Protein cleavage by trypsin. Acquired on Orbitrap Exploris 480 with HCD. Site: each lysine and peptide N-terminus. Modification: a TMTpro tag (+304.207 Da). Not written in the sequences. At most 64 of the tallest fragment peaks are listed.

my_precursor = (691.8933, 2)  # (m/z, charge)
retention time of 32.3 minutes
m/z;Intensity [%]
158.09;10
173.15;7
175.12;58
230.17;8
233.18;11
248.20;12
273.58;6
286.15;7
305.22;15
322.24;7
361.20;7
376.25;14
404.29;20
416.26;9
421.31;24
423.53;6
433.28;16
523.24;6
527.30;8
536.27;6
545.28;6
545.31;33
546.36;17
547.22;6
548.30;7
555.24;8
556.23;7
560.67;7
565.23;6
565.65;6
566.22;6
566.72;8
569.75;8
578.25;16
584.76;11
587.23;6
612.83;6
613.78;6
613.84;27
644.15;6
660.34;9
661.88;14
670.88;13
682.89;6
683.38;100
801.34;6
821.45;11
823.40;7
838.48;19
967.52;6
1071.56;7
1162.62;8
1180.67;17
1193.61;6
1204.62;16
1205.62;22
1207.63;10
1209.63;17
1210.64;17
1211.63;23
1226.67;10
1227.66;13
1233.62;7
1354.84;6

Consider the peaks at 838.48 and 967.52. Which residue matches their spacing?
The gap is 129.04, which matches glutamate (E), residue mass 129.04.

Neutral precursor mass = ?
Neutral mass: 1381.772 Da; formula: (m/z − 1.00728) × 2.

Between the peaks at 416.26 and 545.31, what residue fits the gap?
Here the gap is 129.05, a match for glutamate (E) with its residue mass of 129.04.

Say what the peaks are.
y1 = 175.12, y3 = 416.26, y4 = 545.31, y5 = 660.34, b1 = 404.29, b4 = 838.48, b5 = 967.52, b6++ = 548.30, y1-NH3 = 158.09, y4-H2O = 527.30, b4-NH3 = 821.45, prec-H2O++ = 682.89, prec-NH3++ = 683.38, cleaved tag = 305.22

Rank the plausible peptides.
VYRDEQLR
Assignment confidence: 99%
Other possibilities: none in contention